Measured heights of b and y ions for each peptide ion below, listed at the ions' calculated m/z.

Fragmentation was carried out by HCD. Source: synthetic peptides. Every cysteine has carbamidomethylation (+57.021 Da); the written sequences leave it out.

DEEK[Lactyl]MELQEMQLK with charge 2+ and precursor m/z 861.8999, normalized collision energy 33
147.113 24.3 y_1; 245.077 45.1 b_2; 260.197 31.6 y_2; 374.119 16.6 b_3; 388.255 23.8 y_3; 519.296 40.0 y_4; 574.235 39.4 b_4; 648.339 28.0 y_5; 668.276 5.7 b_10^2+; 705.276 15.2 b_5
776.397 53.5 y_6; 804.386 10.7 y_12^2+; 834.319 11.1 b_6; 889.481 55.0 y_7; 1018.524 75.9 y_8; 1149.564 100.0 y_9; 1349.680 12.2 y_10

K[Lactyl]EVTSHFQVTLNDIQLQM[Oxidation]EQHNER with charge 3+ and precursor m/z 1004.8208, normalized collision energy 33
175.119 79.0 y_1; 330.166 79.9 b_2; 418.204 61.1 y_3; 429.234 30.7 b_3; 515.254 29.9 b_8^2+; 555.263 48.6 y_4; 564.788 28.7 b_9^2+; 615.312 36.3 b_10^2+; 683.322 41.4 y_5; 721.346 14.5 y_11^2+
728.875 14.7 b_12^2+; 754.373 26.7 b_6; 786.389 65.4 b_13^2+; 812.365 49.3 y_6; 842.931 11.6 b_14^2+; 901.441 38.5 b_7; 959.400 46.3 y_7; 963.502 17.4 b_16^2+; 1029.500 60.7 b_8; 1087.458 57.2 y_8
1128.568 100.0 b_9; 1200.543 62.2 y_9; 1229.600 38.1 b_20^2+; 1229.616 38.1 b_10; 1328.601 29.2 y_10; 1571.770 42.2 b_13; 1670.755 12.9 y_13; 1684.854 19.3 b_14

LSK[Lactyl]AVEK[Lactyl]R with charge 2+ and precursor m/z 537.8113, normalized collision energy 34
175.119 100.0 y_1; 201.123 8.1 b_2; 375.235 13.5 y_2; 401.239 3.6 b_3; 437.753 6.3 y_6^2+; 472.277 2.7 b_4; 481.269 5.3 y_7^2+; 504.278 12.9 y_3; 603.346 26.2 y_4; 674.383 56.0 y_5
874.499 17.8 y_6; 900.504 9.0 b_7; 961.531 16.7 y_7

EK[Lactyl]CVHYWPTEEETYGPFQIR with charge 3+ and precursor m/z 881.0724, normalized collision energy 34
175.119 57.0 y_1; 288.203 10.4 y_2; 330.166 8.5 b_2; 330.695 11.1 y_5^2+; 660.383 38.2 y_5; 717.404 100.0 y_6; 880.468 65.8 y_7; 981.515 55.5 y_8; 1110.558 20.3 y_9; 1239.600 9.7 y_10

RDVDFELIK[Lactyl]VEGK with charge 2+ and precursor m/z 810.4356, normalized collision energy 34
147.113 22.6 y_1; 204.134 65.7 y_2; 272.135 7.5 b_2; 333.177 37.9 y_3; 371.204 5.0 b_3; 381.674 2.7 b_6^2+; 432.245 33.9 y_4; 438.217 3.7 b_7^2+; 486.231 52.6 b_4; 494.759 3.5 b_8^2+
594.817 7.7 b_9^2+; 632.361 26.4 y_5; 633.299 6.1 b_5; 745.445 8.0 y_6; 762.342 36.1 b_6; 858.529 5.2 y_7; 875.426 61.7 b_7; 988.510 100.0 b_8; 1134.641 8.9 y_9; 1188.626 68.4 b_9
1287.694 25.7 b_10; 1416.737 35.4 b_11; 1473.758 12.6 b_12